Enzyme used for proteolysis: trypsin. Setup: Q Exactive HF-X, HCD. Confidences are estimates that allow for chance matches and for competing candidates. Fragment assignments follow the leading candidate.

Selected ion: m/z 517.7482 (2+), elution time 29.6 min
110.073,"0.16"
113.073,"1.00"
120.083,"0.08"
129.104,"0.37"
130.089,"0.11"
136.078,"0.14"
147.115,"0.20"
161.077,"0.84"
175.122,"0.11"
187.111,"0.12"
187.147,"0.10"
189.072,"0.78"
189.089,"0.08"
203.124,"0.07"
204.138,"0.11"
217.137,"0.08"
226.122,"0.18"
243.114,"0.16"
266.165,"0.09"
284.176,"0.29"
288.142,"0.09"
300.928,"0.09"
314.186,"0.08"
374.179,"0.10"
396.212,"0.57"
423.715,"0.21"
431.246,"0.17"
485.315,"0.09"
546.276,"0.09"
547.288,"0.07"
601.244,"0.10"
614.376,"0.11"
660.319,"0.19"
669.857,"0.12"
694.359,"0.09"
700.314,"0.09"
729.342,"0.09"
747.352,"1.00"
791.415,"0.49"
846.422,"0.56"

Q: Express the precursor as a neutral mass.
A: 1033.482 Da, from (m/z − 1.00728) × 2.

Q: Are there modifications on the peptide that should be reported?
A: No, none.

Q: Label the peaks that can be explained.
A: 147.115 = y1 +K, 284.176 = y2 +H, 431.246 = y3 +F, 546.276 = y4 +D, 660.319 = y5 +N, 747.352 = y6 +S, 374.179 = y6++, 846.422 = y7 +V, 423.715 = y7++, 189.072 = b2 +GM, 288.142 = b3 +V, 129.104 = y1-H2O, 130.089 = y1-NH3, 266.165 = y2-H2O, 729.342 = y6-H2O, 161.077 = a2, 187.111 = internal VS, 110.073 = imm H, 120.083 = imm F

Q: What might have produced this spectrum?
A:
1) GMVSNDFHK | near certain, 99%

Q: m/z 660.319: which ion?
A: At m/z 660.319: y5, corresponding to the last 5 residues (NDFHK), charge 1+.

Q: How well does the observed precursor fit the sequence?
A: m/z (calc) = 517.7398; error = +16.2 ppm.

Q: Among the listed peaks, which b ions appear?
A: b2 and b3.